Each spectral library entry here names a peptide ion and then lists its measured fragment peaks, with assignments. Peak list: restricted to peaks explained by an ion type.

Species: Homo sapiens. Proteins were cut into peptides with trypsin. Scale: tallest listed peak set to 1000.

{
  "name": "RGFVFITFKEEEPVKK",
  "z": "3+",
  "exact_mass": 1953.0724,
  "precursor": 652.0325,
  "Mz": [147.11,169.13,197.13,257.20,275.21,276.17,325.22,411.24,460.27,471.33,493.78,579.34,600.38,607.34,613.34,613.84,646.03,677.86,692.43,720.42,729.41,742.38,793.47,803.46,821.47,840.45,858.46,904.49,940.54,968.54,986.55,1096.63,1234.67],
  "ab": [692,224,208,172,591,207,258,134,439,549,190,119,119,1000,190,192,177,149,245,714,279,286,145,251,613,519,842,185,260,747,474,139,172],
  "label": ["y1","int. PV-CO","int. PV","y2-H2O","y2","int. FK","int. PVK","b7²⁺","b4","y4","y8²⁺","a5","y5","b5","b10²⁺","b10²⁺ isotope","parent-H2O³⁺","b11²⁺","a6","b6","y6","b12²⁺","a7","b7-H2O","b7","b14²⁺","y7","b15²⁺","a8","b8","y8","b9","y10"]
}
Confidence in the match: 99%

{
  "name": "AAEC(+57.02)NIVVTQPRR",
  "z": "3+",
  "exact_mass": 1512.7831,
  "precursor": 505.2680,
  "Mz": [115.09,143.08,173.09,175.12,201.09,272.07,275.08,290.08,329.19,378.73,428.26,484.80,541.83,613.33,621.84,640.36,677.36,686.36,721.88,739.42,838.49],
  "ab": [938,646,152,395,141,89,120,153,116,438,853,341,604,88,1000,127,346,870,327,108,97],
  "label": ["a2","b2","int. AE-CO","y1","int. AE","int. EC(+57.02)-H2O","int. C(+57.02)N","int. EC(+57.02)","y5²⁺","y6²⁺","y7²⁺","y8²⁺","y9²⁺","y10-NH3²⁺","y10²⁺","y5-NH3","y11-H2O²⁺","y11²⁺","y12²⁺","y6-NH3","y7-NH3"]
}
Confidence in the match: 99%